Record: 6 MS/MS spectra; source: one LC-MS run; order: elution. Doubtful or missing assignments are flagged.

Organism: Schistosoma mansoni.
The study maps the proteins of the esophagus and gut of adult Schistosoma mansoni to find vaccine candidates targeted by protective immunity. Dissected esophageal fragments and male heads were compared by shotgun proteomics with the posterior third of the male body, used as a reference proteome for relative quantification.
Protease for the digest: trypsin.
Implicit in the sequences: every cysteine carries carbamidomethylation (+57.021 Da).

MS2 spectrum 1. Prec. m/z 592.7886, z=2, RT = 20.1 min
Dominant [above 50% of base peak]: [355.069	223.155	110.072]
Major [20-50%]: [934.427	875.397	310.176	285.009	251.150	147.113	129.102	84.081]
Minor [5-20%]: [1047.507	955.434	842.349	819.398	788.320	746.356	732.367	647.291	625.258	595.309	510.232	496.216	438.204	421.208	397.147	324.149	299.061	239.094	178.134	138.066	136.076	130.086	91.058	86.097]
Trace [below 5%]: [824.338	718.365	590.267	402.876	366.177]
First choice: HLDAMQLNDK
How sure: 0.90
Other candidates: n/a
Ions assigned:
ion	m/z
H immonium	110.072
a2	223.155
y8	934.427
K-NH3 immonium	84.081
y1-H2O	129.102
y1	147.113
b2	251.150
y7	819.398
y1-NH3	130.086
L/I immonium	86.097
y9	1047.507
b3	366.177

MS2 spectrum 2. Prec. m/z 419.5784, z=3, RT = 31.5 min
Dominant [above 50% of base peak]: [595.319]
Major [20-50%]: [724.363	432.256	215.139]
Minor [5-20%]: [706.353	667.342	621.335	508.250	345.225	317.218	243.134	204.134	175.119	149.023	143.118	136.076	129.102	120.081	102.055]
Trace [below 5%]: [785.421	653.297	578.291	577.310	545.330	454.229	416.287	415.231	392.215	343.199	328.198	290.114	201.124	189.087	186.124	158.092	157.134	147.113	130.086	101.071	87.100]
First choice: VKDLQQEVIGK
How sure: 0.90
Other candidates: n/a
Ions assigned:
ion	m/z
y2	204.134
y1-H2O	129.102
E immonium	102.055
y3	317.218
y1	147.113
y1-NH3	130.086
Q immonium	101.071
y5	545.330
y4	416.287
y2-H2O	186.124
b3	343.199

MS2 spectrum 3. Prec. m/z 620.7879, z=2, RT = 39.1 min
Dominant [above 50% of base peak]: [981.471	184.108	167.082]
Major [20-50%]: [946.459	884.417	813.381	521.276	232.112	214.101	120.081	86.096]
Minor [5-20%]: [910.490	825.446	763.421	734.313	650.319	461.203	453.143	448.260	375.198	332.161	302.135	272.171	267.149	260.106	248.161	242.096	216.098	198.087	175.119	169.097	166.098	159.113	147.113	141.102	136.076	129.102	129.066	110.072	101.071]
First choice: QMPAYECLTK
How sure: 0.99
Other candidates: n/a
Ions assigned:
ion	m/z
y8	981.471
y6	813.381
L/I immonium	86.096
y7	884.417
a2	232.112
y4	521.276
PA-CO internal	141.102
b2-H2O	242.096
y5	650.319
PA internal	169.097
y2	248.161
y1-H2O	129.102
PAYE internal	461.203
Y immonium	136.076
y1	147.113
PAYECL internal	734.313
a1	101.071
YEC internal	453.143
PAY internal	332.161
b2	260.106

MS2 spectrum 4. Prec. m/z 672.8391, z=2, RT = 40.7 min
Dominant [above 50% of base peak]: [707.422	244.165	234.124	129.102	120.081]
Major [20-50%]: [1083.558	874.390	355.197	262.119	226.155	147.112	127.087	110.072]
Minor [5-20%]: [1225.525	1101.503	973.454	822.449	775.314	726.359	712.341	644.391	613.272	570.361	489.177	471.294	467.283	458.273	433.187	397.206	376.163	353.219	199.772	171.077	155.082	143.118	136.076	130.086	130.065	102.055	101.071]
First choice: NFNFDHVVQPK
How sure: 0.99
Other candidates: n/a
Ions assigned:
ion	m/z
y2	244.165
F immonium	120.081
a2	234.124
y1-H2O	129.102
y6	707.422
b2	262.119
y9	1083.558
b7	874.390
y1	147.112
H immonium	110.072
y3-NH3	355.197
y2-H2O	226.155
b6	775.314
y1-NH3	130.086
b3	376.163
b9	1101.503
Q immonium	101.071
y4	471.294
b8	973.454
y5	570.361
y7	822.449

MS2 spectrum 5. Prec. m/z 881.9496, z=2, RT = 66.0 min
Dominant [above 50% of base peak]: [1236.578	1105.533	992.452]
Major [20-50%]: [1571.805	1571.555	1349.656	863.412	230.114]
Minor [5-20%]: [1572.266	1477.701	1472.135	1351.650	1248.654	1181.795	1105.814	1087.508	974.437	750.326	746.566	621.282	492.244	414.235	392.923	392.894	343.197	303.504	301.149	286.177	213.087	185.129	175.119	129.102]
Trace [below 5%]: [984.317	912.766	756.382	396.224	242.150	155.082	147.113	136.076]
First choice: LATQLMLELEETSER
How sure: 0.99
Other candidates: n/a
Ions assigned:
ion	m/z
y10	1236.578
y9	1105.533
y8	992.452
y7	863.412
y11	1349.656
TQ internal	230.114
y1	175.119
y6	750.326
y5	621.282
b4	414.235
TQL internal	343.197
y8-H2O	974.437
y12	1477.701
y4	492.244
ATQ internal	301.149
b2	185.129
b3	286.177
QL internal	242.150
b4-H2O	396.224

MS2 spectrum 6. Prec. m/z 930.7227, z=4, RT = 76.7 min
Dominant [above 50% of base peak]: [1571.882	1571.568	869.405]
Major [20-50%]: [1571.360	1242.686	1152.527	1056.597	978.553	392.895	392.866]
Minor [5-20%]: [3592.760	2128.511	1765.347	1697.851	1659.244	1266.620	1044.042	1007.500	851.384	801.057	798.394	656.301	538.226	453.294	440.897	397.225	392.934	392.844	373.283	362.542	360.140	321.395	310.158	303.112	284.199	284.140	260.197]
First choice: SVDLHSTEPWICAALYNGNVHIWNIEAQQLIK
How sure: 0.60
Other candidates: something else (confidence 0.40)
Ions assigned:
ion	m/z
b8	869.405
y10	1242.686
b10	1152.527
y9	1056.597
b26^3	1007.500
CAA internal	303.112
b8-H2O	851.384
y3	373.283
PWI internal	397.225
y2	260.197